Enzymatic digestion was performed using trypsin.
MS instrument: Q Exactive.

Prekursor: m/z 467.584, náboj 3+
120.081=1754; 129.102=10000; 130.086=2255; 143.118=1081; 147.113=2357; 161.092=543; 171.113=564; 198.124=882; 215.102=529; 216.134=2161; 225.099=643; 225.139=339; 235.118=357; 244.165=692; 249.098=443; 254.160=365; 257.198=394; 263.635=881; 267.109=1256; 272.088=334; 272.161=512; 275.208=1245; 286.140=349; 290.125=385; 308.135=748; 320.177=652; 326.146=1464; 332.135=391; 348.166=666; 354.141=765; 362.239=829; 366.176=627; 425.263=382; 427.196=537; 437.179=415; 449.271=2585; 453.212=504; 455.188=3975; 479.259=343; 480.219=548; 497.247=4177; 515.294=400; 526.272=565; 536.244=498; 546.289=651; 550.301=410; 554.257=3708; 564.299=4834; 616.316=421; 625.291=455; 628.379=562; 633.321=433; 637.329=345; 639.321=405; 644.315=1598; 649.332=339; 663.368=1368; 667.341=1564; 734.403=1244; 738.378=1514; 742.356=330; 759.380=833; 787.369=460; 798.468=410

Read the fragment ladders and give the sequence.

For precursor m/z 467.584 and charge 3+: neutral mass 1399.730 Da.

We read the y series from the C-terminus, starting from water plus a proton (19.018):
y1 147.113: +128.095 = K
y2 275.208: +128.095 = K
y3 362.239: +87.031 = S
y4 449.271: +87.032 = S
y5 564.299: +115.028 = D
y6 663.368: +99.069 = V
y7 734.403: +71.035 = A
MH+ exceeds the last y ion by 666.33, corresponding to a stretch of undetermined residues

The b series is read from the N-terminus and starts from a proton (1.007):
b(n) 326.146: +325.139 = a stretch of undetermined residues
b(n) 455.188: +129.042 = E
b(n) 554.257: +99.069 = V
b(n) 667.341: +113.084 = L/I
b(n) 738.378: +71.037 = A

From these steps alone: [gap 325.139]EVLAVDSSKK. Read L as L or I.

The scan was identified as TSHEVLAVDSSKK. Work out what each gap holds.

- TSH: calculated 325.139, observed 325.139
The whole peptide comes to 1399.731 Da, against 1399.730 measured.

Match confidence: 99%
Marked peaks:
129.102  y1-18
130.086  y1-17
143.118  int AV-28
147.113  y1
161.092  a2
171.113  int AV
215.102  int VD
216.134  y4-18^2
225.099  int SH
225.139  y4^2
249.098  int HE-18
257.198  y2-18
267.109  int HE
275.208  y2
286.140  int AVD
308.135  b3-18
326.146  b3
348.166  int HEV-18
354.141  int SHE
362.239  y3
366.176  int HEV
427.196  a4
437.179  b4-18
449.271  y4
453.212  int SHEV
455.188  b4
479.259  int HEVL
536.244  b5-18
546.289  y5-18
554.257  b5
564.299  y5
649.332  b6-18
663.368  y6
667.341  b6
734.403  y7
738.378  b7